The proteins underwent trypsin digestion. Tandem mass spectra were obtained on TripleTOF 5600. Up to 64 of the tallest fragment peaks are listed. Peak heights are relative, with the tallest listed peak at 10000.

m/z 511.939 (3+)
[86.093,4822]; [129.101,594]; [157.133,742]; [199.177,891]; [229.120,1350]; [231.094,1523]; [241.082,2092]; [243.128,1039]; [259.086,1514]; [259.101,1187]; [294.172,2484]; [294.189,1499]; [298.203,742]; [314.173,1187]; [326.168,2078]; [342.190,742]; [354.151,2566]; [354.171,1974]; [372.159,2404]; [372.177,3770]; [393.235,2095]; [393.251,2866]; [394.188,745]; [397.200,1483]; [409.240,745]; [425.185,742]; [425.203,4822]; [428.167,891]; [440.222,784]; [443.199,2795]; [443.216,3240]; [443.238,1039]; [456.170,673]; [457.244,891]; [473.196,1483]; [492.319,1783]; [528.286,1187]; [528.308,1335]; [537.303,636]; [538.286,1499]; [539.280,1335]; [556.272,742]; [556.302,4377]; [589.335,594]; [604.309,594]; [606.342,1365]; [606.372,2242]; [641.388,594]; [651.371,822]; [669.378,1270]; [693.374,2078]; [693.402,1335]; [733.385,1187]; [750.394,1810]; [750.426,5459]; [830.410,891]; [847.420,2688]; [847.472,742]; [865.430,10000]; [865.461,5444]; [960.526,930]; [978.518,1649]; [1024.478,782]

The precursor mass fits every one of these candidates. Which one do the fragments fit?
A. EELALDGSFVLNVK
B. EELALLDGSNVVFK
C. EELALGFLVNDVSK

Answer: B

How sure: confident
Annotated peaks:
865.430  y8
750.426  y7
425.203  b4-18
556.302  b5
372.177  b3
443.216  b4
393.251  y3
847.420  y8-18
606.372  y5
241.082  b2-18
354.171  b3-18
492.319  y4
978.518  y9
231.094  a2
538.286  b5-18
229.120  internal LD
528.308  a5
693.402  y6
669.378  b6
314.173  internal ELA
733.385  y7-17
960.526  y9-18
651.371  b6-18
1024.478  b10-18
537.303  y10-18^2
129.101  y1-18
589.335  y5-17
641.388  a6